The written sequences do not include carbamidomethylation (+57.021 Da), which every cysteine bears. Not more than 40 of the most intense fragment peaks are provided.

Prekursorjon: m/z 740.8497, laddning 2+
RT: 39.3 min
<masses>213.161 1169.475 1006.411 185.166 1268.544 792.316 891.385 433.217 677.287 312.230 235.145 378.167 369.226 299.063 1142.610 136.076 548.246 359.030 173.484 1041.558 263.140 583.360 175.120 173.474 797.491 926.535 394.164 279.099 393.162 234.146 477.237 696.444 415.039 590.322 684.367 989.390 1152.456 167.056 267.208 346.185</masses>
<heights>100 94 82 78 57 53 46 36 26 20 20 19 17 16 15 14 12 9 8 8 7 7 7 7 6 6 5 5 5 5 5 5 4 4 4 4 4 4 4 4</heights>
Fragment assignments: 175.120 [y1], 346.185 [y3], 433.217 [y4], 548.246 [y5], 677.287 [y6], 792.316 [y7], 891.385 [y8], 1006.411 [y9], 1169.475 [y10], 1268.544 [y11], 213.161 [b2], 312.230 [b3], 590.322 [b5], 989.390 [y9-NH3], 1152.456 [y10-NH3], 185.166 [a2], 235.145 [internal VY-CO], 263.140 [internal VY], 279.099 [internal YD], 378.167 [internal VYD], 477.237 [internal VVYD], 136.076 [immonium Y]
Matches: {"LVVYDVDEDSGNR": "very high, 99%"}
Modified residues: none | Monoisotopic mass: 1479.6842 Da | Bonds covered: 10 of 12 | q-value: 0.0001 | Source protein: DNA-directed RNA polymerase subunit beta (rpoB, Q727C7) | Location: 98-110 | Protein's organism: Nitratidesulfovibrio vulgaris | Measured neutral mass: 1479.685 Da
Another precursor seems to contribute: NPQTDETITLPPR [z=2] - 369.226 [y3], 583.360 [y5], 696.444 [y6], 797.491 [y7], 926.535 [y8], 1041.558 [y9], 1142.610 [y10]

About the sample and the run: The sample was obtained from Nitratidesulfovibrio vulgaris str. Hildenborough. Sample details: strain: Hildenborough DSM 644; material: whole cell pellet; treatment: no sulfamethoxazole; dose: 0 µM; medium: hydrogen, acetate, sulfate; time: day 31, late stationary phase; extract: tryptic digest of crude extract. Proteolysis was carried out with trypsin. The instrument was Orbitrap Fusion, and the fragmentation method was HCD.